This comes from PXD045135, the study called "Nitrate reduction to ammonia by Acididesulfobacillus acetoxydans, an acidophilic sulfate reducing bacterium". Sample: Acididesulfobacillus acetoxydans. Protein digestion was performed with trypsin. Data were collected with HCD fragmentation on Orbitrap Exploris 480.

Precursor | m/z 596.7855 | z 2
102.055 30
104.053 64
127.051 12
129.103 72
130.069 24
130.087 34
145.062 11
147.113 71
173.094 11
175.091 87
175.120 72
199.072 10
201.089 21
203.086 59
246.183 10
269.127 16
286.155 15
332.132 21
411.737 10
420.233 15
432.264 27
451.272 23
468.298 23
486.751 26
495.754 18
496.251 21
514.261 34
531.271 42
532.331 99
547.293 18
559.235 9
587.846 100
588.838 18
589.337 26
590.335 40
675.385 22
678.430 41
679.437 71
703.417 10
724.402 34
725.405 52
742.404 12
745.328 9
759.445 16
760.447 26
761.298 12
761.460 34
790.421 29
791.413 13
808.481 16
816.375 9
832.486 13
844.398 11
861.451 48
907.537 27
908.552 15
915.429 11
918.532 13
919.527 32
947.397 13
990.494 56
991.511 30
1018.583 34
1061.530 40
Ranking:
#1 MAEADKDWVK [90%]
Modifications: none | Formula: C52H81N13O17S | Error: -2.5 ppm | Cleavages seen: 9 of 9 | Neutral mass: 1191.556 Da | Stretches of unproven order: none
Fragment assignments:
102.055 30 imm E
104.053 64 imm M
127.051 12 ?
129.103 72 y(1)-H2O
130.069 24 ?
130.087 34 y(1)-NH3
145.062 11 ?
147.113 71 y(1)
173.094 11 ?
175.091 87 a(2)
175.120 72 ?
199.072 10 ?
201.089 21 ?
203.086 59 b(2)
246.183 10 y(2)
269.127 16 ?
286.155 15 ?
332.132 21 b(3)
411.737 10 ?
420.233 15 ?
432.264 27 y(3)
451.272 23 ?
468.298 23 ?
486.751 26 y(8)-H2O^2+
495.754 18 y(8)^2+
496.251 21 y(8)^2+ isotope
514.261 34 ?
531.271 42 y(9)^2+
532.331 99 ?
547.293 18 y(4)
559.235 9 ?
587.846 100 ?
588.838 18 ?
589.337 26 ?
590.335 40 ?
675.385 22 y(5)
678.430 41 ?
679.437 71 ?
703.417 10 ?
724.402 34 ?
725.405 52 ?
742.404 12 ?
745.328 9 ?
759.445 16 ?
760.447 26 ?
761.298 12 ?
761.460 34 ?
790.421 29 y(6)
791.413 13 ?
808.481 16 ?
816.375 9 ?
832.486 13 ?
844.398 11 ?
861.451 48 y(7)
907.537 27 ?
908.552 15 ?
915.429 11 ?
918.532 13 ?
919.527 32 ?
947.397 13 b(8)
990.494 56 y(8)
991.511 30 ?
1018.583 34 ?
1061.530 40 y(9)
Apparently also in the isolation window: ERVEPLPPVR, charge 2, m/z 596.35; its peaks: y(1) = 175.120, b(2) = 286.155, y(4) = 468.298, b(4) = 514.261, y(6) = 678.430, b(6) = 724.402